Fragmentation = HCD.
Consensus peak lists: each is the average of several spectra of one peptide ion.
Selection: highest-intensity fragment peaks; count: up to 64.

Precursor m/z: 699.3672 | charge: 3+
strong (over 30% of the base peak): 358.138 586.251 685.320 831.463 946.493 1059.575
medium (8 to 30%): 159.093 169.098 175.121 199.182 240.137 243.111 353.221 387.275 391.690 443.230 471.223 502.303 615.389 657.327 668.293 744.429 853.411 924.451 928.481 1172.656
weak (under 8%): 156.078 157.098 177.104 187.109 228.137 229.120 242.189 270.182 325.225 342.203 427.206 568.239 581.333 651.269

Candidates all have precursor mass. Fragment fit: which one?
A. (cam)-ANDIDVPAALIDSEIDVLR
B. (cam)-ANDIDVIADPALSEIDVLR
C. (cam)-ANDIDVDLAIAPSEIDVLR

Option A, (cam)-ANDIDVPAALIDSEIDVLR.

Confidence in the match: 99%
Interpreted peaks: internal PA (169.098) | y1 (175.121) | internal DI (229.120) | internal PAA (240.137) | b2 (243.111) | internal LID (342.203) | internal PAAL (353.221) | b3 (358.138) | y3 (387.275) | a4 (443.230) | b4 (471.223) | y4 (502.303) | b5-H2O (568.239) | internal PAALID (581.333) | b5 (586.251) | y5 (615.389) | a6 (657.327) | b6-NH3 (668.293) | b6 (685.320) | y6 (744.429) | y7 (831.463) | b8 (853.411) | b9 (924.451) | y8-H2O (928.481) | y8 (946.493) | y9 (1059.575) | y10 (1172.656)